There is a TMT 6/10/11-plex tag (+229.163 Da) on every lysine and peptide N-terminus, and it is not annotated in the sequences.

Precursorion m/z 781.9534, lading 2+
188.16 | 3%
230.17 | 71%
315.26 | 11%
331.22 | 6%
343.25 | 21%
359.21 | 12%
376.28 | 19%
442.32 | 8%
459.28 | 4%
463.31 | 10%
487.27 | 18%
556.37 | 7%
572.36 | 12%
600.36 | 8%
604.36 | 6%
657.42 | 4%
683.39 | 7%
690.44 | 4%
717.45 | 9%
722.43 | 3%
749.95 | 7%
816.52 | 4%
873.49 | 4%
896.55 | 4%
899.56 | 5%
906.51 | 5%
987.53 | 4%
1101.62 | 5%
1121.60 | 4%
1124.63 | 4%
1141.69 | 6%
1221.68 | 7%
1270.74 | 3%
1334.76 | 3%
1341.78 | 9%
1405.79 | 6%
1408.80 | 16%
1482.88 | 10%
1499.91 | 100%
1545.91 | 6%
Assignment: EQIM(ox)VLNNK, probability 0.98
Modified residues: oxidation on M4
Formula: C62[13C]8H121N15[15N]2O20S
Monoisotopic mass: 1561.8904 Da
Mass error: +1.2 ppm
Identified fragments:
ion	m/z
whole tag	230.17
y1	376.28
b2	487.27
a3	572.36
b1	359.21
y4	717.45
b3	600.36
parent-CH4SO^2	749.95
b4-CH4SO	683.39
a1	331.22
y3	604.36
y6-CH4SO	899.56
a2	459.28
y5	816.52
Probably mixed in: LVNTSENLSK (2+), giving b2 442.32, y2 463.31, b3 556.37, b4 657.42, y4 690.44, b6 873.49, y6 906.51, b7 987.53, y8 1121.60

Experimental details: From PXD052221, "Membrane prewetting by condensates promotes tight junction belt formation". Taxonomy: Canis lupus familiaris. Experimental condition: strain: MDCK-II. Proteolysis: trypsin. Source instrument: Orbitrap Fusion Lumos.